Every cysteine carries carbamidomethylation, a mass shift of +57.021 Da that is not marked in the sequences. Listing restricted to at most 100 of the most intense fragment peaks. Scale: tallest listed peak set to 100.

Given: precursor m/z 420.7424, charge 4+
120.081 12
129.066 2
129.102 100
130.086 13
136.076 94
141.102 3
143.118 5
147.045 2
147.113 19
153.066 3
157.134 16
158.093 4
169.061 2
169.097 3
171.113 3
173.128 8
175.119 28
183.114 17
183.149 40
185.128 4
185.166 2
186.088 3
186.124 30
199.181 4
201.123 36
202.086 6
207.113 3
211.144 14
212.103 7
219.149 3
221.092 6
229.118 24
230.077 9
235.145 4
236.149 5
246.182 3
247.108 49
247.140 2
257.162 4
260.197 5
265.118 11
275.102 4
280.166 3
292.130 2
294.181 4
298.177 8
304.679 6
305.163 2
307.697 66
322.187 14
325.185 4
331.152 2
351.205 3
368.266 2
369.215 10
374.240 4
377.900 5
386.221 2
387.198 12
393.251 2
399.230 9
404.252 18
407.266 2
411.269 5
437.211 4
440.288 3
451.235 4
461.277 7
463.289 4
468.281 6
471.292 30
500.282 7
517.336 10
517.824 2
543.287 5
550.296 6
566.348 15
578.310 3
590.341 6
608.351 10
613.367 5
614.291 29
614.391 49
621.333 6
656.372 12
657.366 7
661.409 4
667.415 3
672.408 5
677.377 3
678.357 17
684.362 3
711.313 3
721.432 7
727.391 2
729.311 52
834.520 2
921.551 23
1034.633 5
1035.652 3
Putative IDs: {"EYAGKPISLIHPNLK": "firm"}
PTMs: none
Formula: C78H126N20O21
Monoisotopic mass: 1678.9406 Da
Measured neutral mass: 1678.940 Da
Assigned peaks:
| m/z | ion |
|---|---|
| 129.10 | y1-H2O |
| 136.08 | imm. Y |
| 471.29 | y4 |
| 921.55 | y8 |
| 147.11 | y1 |
| 566.35 | y10++ |
| 130.09 | y1-NH3 |
| 265.12 | a2 |
| 608.35 | y5 |
| 298.18 | internal-PIS |
| 461.28 | y8++ |
| 721.43 | y6 |
| 304.68 | y5++ |
| 377.90 | y10+++ |
| 1034.63 | y9 |
| 236.15 | y4++ |
| 260.20 | y2 |
| 275.10 | b2-H2O |
| 463.29 | y13+++ |
| 325.19 | internal-PNL |
| 257.16 | internal-AGK |
| 374.24 | y3 |
| 280.17 | internal-PIS-H2O |
| 292.13 | internal-YAG |
| 517.82 | y9++ |
| 834.52 | y7 |

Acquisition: Recorded for this sample: organism: Metallosphaera javensis and Candidatus Micrarchaeota ARM-1; material: whole cells; treatment: co-culture with symbiont ARM-1. The proteins had been digested by trypsin. Precursors were fragmented using HCD; instrument: Orbitrap Exploris 480.